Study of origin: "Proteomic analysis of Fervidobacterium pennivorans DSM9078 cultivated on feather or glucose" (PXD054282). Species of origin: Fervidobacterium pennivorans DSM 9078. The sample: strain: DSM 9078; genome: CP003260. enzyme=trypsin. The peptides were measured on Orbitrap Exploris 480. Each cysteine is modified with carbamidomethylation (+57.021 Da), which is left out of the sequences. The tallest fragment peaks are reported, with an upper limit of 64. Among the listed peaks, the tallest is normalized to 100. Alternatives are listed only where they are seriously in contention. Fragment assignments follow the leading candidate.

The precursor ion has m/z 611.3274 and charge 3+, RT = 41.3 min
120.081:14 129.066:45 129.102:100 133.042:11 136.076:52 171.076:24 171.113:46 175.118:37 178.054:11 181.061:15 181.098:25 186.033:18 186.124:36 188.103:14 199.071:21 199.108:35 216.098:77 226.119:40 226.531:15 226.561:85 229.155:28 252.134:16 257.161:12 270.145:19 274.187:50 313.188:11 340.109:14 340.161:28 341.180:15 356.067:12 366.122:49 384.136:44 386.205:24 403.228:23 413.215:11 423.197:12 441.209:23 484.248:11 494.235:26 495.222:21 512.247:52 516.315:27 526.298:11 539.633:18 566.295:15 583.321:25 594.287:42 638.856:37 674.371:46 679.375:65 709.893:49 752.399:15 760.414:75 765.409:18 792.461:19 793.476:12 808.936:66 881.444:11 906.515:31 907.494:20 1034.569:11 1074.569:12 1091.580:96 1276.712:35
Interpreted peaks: 175.118 y1 | 274.187 y2 | 403.228 y3 | 516.315 y4 | 679.375 y5 | 792.461 y6 | 906.515 y7 | 1034.569 y8 | 1091.580 y9 | 1276.712 y11 | 638.856 y11++ | 674.371 y12++ | 709.893 y13++ | 760.414 y14++ | 808.936 y15++ | 539.633 y15+++ | 216.098 b2 | 257.161 y2-NH3 | 386.205 y3-NH3 | 1074.569 y9-NH3 | 199.071 b2-NH3 | 512.247 b11-NH3++ | 188.103 a2 | 129.066 int(AG) | 171.113 int(PT-CO) | 181.098 int(PT-H2O) | 186.124 int(GK) | 199.108 int(PT) | 252.134 int(PTA-H2O) | 270.145 int(PTA) | 341.180 int(PTAA) | 413.215 int(GQNL) | 526.298 int(PTAAGK) | 136.076 Y immonium
Top hit: TNPTAAGKGQNLYIEVR
Assignment confidence: 0.99
Runners-up: none
Theoretical neutral mass: 1830.9588 Da; Precursor mass error: +0.9 ppm; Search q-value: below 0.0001; Species: Fervidobacterium pennivorans; Measured neutral mass: 1830.960 Da; Termini: one end was not made by the enzyme; Residues whose order the peaks leave open: T1-N2, G7-K8